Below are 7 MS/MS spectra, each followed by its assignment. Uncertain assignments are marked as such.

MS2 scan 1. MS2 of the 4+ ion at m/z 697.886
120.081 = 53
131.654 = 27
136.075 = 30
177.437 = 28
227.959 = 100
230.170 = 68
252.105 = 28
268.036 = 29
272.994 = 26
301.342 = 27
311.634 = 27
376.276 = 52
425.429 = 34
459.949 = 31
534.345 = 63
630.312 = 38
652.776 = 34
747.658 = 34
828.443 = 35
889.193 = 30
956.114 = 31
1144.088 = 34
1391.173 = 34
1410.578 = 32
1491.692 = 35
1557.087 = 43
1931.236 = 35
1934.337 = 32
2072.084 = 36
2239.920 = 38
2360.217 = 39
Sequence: no peptide assigned

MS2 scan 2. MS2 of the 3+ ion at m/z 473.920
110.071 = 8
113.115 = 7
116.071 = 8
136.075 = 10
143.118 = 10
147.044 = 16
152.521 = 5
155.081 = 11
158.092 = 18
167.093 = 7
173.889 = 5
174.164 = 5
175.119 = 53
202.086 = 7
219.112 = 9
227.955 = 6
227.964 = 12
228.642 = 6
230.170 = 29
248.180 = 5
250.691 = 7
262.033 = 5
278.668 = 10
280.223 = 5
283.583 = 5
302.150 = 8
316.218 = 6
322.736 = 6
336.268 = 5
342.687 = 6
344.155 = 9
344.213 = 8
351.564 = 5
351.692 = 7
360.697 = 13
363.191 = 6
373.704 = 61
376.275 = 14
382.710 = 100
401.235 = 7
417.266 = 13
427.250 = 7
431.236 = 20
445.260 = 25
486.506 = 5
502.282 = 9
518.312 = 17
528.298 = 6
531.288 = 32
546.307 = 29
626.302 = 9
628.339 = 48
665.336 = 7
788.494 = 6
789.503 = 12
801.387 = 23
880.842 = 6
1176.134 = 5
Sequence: none found

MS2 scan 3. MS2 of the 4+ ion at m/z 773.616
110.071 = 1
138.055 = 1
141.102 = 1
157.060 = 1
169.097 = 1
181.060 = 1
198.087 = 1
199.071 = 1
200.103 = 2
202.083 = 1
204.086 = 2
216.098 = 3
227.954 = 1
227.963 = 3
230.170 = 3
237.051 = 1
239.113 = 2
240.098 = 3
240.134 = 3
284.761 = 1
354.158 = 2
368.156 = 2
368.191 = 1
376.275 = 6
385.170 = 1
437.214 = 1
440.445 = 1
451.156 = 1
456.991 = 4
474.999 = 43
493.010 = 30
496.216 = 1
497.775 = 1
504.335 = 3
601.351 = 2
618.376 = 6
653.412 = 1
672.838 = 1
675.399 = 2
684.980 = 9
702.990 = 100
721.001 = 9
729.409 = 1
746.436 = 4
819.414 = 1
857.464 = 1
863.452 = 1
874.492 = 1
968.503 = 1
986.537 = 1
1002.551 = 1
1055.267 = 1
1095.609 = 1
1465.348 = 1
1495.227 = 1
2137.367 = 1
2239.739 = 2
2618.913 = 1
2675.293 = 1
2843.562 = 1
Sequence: (ac)-SSPAAQSNSSSSQSQSAAQQQQQQNQK(tmt) (probable, 90%)
PTMs: acetylation on the N-terminus and a TMT 6/10/11-plex tag on K27
Peak identities:
110.071 = 1 = ?
138.055 = 1 = ?
141.102 = 1 = ?
157.060 = 1 = ?
169.097 = 1 = ?
181.060 = 1 = ?
198.087 = 1 = ?
199.071 = 1 = b2-18
200.103 = 2 = ?
202.083 = 1 = ?
204.086 = 2 = ?
216.098 = 3 = ?
227.954 = 1 = ?
227.963 = 3 = ?
230.170 = 3 = cleaved tag
237.051 = 1 = ?
239.113 = 2 = ?
240.098 = 3 = ?
240.134 = 3 = ?
284.761 = 1 = ?
354.158 = 2 = ?
368.156 = 2 = ?
368.191 = 1 = ?
376.275 = 6 = y1
385.170 = 1 = b4
437.214 = 1 = ?
440.445 = 1 = ?
451.156 = 1 = ?
456.991 = 4 = ?
474.999 = 43 = ?
493.010 = 30 = ?
496.216 = 1 = ?
497.775 = 1 = ?
504.335 = 3 = y2
601.351 = 2 = y3-17
618.376 = 6 = y3
653.412 = 1 = ?
672.838 = 1 = ?
675.399 = 2 = ?
684.980 = 9 = ?
702.990 = 100 = ?
721.001 = 9 = ?
729.409 = 1 = y4-17
746.436 = 4 = y4
819.414 = 1 = ?
857.464 = 1 = y5-17
863.452 = 1 = ?
874.492 = 1 = y5
968.503 = 1 = ?
986.537 = 1 = ?
1002.551 = 1 = y6
1055.267 = 1 = ?
1095.609 = 1 = ?
1465.348 = 1 = ?
1495.227 = 1 = ?
2137.367 = 1 = ?
2239.739 = 2 = ?
2618.913 = 1 = ?
2675.293 = 1 = ?
2843.562 = 1 = ?

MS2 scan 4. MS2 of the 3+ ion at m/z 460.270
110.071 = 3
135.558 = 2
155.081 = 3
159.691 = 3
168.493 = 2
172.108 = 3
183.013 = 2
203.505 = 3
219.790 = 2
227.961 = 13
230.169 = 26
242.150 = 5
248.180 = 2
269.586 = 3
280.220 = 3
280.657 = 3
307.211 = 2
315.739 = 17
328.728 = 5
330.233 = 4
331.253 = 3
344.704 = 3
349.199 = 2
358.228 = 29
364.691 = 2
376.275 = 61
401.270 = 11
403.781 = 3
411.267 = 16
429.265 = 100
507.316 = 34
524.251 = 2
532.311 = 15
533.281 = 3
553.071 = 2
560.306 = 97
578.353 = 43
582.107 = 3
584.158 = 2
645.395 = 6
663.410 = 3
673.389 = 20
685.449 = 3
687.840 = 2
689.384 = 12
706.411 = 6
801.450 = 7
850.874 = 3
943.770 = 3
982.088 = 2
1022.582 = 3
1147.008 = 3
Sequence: (tmt)-QAMLQAMK(tmt) (confident, 99%)
PTMs: a TMT 6/10/11-plex tag on the N-terminus and a TMT 6/10/11-plex tag on K8
Peak identities:
110.071 = 3 = ?
135.558 = 2 = ?
155.081 = 3 = ?
159.691 = 3 = ?
168.493 = 2 = ?
172.108 = 3 = ?
183.013 = 2 = ?
203.505 = 3 = ?
219.790 = 2 = ?
227.961 = 13 = ?
230.169 = 26 = cleaved tag
242.150 = 5 = int LQ
248.180 = 2 = ?
269.586 = 3 = ?
280.220 = 3 = ?
280.657 = 3 = ?
307.211 = 2 = ?
315.739 = 17 = ?
328.728 = 5 = ?
330.233 = 4 = a1
331.253 = 3 = ?
344.704 = 3 = ?
349.199 = 2 = ?
358.228 = 29 = b1
364.691 = 2 = ?
376.275 = 61 = y1
401.270 = 11 = a2
403.781 = 3 = ?
411.267 = 16 = ?
429.265 = 100 = b2
507.316 = 34 = y2
524.251 = 2 = ?
532.311 = 15 = a3
533.281 = 3 = ?
553.071 = 2 = ?
560.306 = 97 = b3
578.353 = 43 = y3
582.107 = 3 = ?
584.158 = 2 = ?
645.395 = 6 = a4
663.410 = 3 = ?
673.389 = 20 = b4
685.449 = 3 = ?
687.840 = 2 = ?
689.384 = 12 = y4-17
706.411 = 6 = y4
801.450 = 7 = b5
850.874 = 3 = ?
943.770 = 3 = ?
982.088 = 2 = ?
1022.582 = 3 = ?
1147.008 = 3 = ?

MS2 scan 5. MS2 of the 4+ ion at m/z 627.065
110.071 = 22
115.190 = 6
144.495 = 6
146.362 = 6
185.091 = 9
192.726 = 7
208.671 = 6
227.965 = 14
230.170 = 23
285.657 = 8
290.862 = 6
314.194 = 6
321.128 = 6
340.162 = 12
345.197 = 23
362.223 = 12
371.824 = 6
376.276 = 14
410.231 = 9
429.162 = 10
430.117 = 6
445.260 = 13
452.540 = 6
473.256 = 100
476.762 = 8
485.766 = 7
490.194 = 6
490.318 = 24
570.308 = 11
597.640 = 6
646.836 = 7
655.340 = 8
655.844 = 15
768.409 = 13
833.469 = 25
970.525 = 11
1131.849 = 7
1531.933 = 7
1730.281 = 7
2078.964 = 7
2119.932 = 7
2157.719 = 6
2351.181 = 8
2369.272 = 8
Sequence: (tmt)-DQPPTPSEDPNQHSQQGGK(tmt) (confident, 99%)
PTMs: a TMT 6/10/11-plex tag on the N-terminus and a TMT 6/10/11-plex tag on K19
Peak identities:
110.071 = 22 = H immonium
115.190 = 6 = ?
144.495 = 6 = ?
146.362 = 6 = ?
185.091 = 9 = int PS
192.726 = 7 = ?
208.671 = 6 = ?
227.965 = 14 = ?
230.170 = 23 = cleaved tag
285.657 = 8 = ?
290.862 = 6 = ?
314.194 = 6 = ?
321.128 = 6 = ?
340.162 = 12 = int PNQ
345.197 = 23 = b1
362.223 = 12 = ?
371.824 = 6 = ?
376.276 = 14 = y1
410.231 = 9 = ?
429.162 = 10 = int PSED
430.117 = 6 = ?
445.260 = 13 = a2
452.540 = 6 = ?
473.256 = 100 = b2
476.762 = 8 = y7-18^2+
485.766 = 7 = y7^2+
490.194 = 6 = ?
490.318 = 24 = y3
570.308 = 11 = b3
597.640 = 6 = ?
646.836 = 7 = y10-17^2+
655.340 = 8 = y10^2+
655.844 = 15 = ?
768.409 = 13 = b5
833.469 = 25 = y6
970.525 = 11 = y7
1131.849 = 7 = ?
1531.933 = 7 = ?
1730.281 = 7 = ?
2078.964 = 7 = ?
2119.932 = 7 = ?
2157.719 = 6 = ?
2351.181 = 8 = ?
2369.272 = 8 = ?

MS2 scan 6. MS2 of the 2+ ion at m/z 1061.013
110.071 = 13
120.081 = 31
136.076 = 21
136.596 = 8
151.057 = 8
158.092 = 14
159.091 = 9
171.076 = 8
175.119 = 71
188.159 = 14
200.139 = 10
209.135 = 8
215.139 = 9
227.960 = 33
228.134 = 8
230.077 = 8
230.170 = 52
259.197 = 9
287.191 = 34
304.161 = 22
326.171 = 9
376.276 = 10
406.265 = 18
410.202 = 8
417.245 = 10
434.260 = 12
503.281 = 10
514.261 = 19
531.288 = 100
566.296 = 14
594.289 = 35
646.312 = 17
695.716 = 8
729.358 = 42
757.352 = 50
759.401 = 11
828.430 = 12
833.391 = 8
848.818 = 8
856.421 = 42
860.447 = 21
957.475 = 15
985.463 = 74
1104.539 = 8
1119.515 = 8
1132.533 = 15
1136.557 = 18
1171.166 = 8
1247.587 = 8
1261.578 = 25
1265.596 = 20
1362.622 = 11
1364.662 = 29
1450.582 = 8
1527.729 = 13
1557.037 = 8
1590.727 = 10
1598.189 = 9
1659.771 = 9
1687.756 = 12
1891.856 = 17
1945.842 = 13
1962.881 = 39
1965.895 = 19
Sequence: (tmt)-GFC(cam)YVEFETLDNLER (confident, 99%)
PTMs: a TMT 6/10/11-plex tag on the N-terminus and carbamidomethylation on C3
Peak identities:
110.071 = 13 = ?
120.081 = 31 = F immonium
136.076 = 21 = Y immonium
136.596 = 8 = ?
151.057 = 8 = ?
158.092 = 14 = y1-17
159.091 = 9 = ?
171.076 = 8 = ?
175.119 = 71 = y1
188.159 = 14 = ?
200.139 = 10 = int NL-28
209.135 = 8 = ?
215.139 = 9 = int TL
227.960 = 33 = ?
228.134 = 8 = int NL
230.077 = 8 = int DN
230.170 = 52 = cleaved tag
259.197 = 9 = a1
287.191 = 34 = b1
304.161 = 22 = y2
326.171 = 9 = ?
376.276 = 10 = ?
406.265 = 18 = a2
410.202 = 8 = ?
417.245 = 10 = y3
434.260 = 12 = b2
503.281 = 10 = ?
514.261 = 19 = y4-17
531.288 = 100 = y4
566.296 = 14 = a3
594.289 = 35 = b3
646.312 = 17 = y5
695.716 = 8 = ?
729.358 = 42 = a4
757.352 = 50 = b4
759.401 = 11 = y6
828.430 = 12 = a5
833.391 = 8 = ?
848.818 = 8 = ?
856.421 = 42 = b5
860.447 = 21 = y7
957.475 = 15 = a6
985.463 = 74 = b6
1104.539 = 8 = a7
1119.515 = 8 = ?
1132.533 = 15 = b7
1136.557 = 18 = y9
1171.166 = 8 = ?
1247.587 = 8 = y10-18
1261.578 = 25 = b8
1265.596 = 20 = y10
1362.622 = 11 = b9
1364.662 = 29 = y11
1450.582 = 8 = ?
1527.729 = 13 = y12
1557.037 = 8 = ?
1590.727 = 10 = b11
1598.189 = 9 = ?
1659.771 = 9 = ?
1687.756 = 12 = y13
1891.856 = 17 = ?
1945.842 = 13 = ?
1962.881 = 39 = ?
1965.895 = 19 = ?

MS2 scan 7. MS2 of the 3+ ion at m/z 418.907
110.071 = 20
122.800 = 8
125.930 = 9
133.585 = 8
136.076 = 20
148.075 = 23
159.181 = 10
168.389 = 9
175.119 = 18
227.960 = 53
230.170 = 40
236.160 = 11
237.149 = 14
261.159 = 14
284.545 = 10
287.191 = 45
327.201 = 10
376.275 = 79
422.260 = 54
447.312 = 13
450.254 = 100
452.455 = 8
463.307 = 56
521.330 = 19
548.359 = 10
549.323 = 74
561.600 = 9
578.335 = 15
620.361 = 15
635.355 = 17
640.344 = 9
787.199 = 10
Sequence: (tmt)-GYVAGDSK(tmt) (confident, 99%)
PTMs: a TMT 6/10/11-plex tag on the N-terminus and a TMT 6/10/11-plex tag on K8
Peak identities:
110.071 = 20 = ?
122.800 = 8 = ?
125.930 = 9 = ?
133.585 = 8 = ?
136.076 = 20 = Y immonium
148.075 = 23 = ?
159.181 = 10 = ?
168.389 = 9 = ?
175.119 = 18 = ?
227.960 = 53 = ?
230.170 = 40 = cleaved tag
236.160 = 11 = ?
237.149 = 14 = ?
261.159 = 14 = ?
284.545 = 10 = ?
287.191 = 45 = b1
327.201 = 10 = ?
376.275 = 79 = y1
422.260 = 54 = a2
447.312 = 13 = ?
450.254 = 100 = b2
452.455 = 8 = ?
463.307 = 56 = y2
521.330 = 19 = a3
548.359 = 10 = ?
549.323 = 74 = b3
561.600 = 9 = ?
578.335 = 15 = y3
620.361 = 15 = b4
635.355 = 17 = y4
640.344 = 9 = ?
787.199 = 10 = ?

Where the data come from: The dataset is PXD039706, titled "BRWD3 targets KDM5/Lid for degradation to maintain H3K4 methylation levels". In terms of species, the sample is from Drosophila melanogaster. Sample conditions: material: embryos; time: 18-24 h after egg laying; extract: anti-HA immunoprecipitation; mixed conditions: BRWD3-HA IP and Oregon-R control IP, 3 replicates each. The sample was digested using trypsin. Tandem mass spectra were obtained on Orbitrap Fusion by means of HCD fragmentation.